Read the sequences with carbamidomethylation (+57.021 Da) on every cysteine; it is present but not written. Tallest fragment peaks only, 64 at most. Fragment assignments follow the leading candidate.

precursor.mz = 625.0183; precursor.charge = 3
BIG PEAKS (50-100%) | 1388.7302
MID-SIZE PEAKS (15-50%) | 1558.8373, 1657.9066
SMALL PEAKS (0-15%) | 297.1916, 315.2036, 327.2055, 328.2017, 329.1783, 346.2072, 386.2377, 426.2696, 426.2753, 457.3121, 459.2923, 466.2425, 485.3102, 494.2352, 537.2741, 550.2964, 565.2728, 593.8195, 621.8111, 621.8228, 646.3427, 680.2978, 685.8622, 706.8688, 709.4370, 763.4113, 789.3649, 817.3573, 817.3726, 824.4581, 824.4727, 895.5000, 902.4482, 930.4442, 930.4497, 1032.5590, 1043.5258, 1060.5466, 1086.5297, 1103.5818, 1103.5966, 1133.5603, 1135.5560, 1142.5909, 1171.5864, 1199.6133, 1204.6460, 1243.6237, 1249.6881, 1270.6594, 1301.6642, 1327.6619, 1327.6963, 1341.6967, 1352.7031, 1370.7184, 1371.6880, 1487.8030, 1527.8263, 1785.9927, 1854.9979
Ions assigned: 346.2072 y3 | 459.2923 y4 | 709.4370 y6 | 824.4581 y7 | 895.5000 y8 | 1032.5590 y9 | 1103.5966 y10 | 1204.6460 y11 | 646.3427 y12 2+ | 1388.7302 y13 | 1487.8030 y14 | 1558.8373 y15 | 1657.9066 y16 | 1785.9927 y17 | 315.2036 b3 | 386.2377 b4 | 485.3102 b5 | 1301.6642 b13 | 1527.8263 b15 | 329.1783 y3-NH3 | 593.8195 y11-H2O 2+ | 1370.7184 y13-H2O | 685.8622 y13-H2O 2+ | 297.1916 b3-H2O | 457.3121 a5 | 426.2696 internal LIQA | 494.2352 internal PSTAH | 565.2728 internal PSTAHA
Top hit: SKVAVPSTAHADHLIQAK
ID confidence: secure, 99%
PTMs: none
Molecular formula: C82H137N25O25
Calculated mass: 1872.0217 Da
Error: +6.0 ppm
Share of listed intensity explained: 73%
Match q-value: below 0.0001
Neutral mass: 1872.033 Da
Residues whose order the peaks leave open: Q16-K18

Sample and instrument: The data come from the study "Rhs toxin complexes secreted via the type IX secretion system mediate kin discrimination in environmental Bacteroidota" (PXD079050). Taxonomy: Chryseobacterium nematophagum. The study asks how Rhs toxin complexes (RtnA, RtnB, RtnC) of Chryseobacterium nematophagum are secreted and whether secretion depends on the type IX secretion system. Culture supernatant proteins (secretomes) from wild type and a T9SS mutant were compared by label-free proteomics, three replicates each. Enzyme used for proteolysis: trypsin. The measurements were made on timsTOF HT.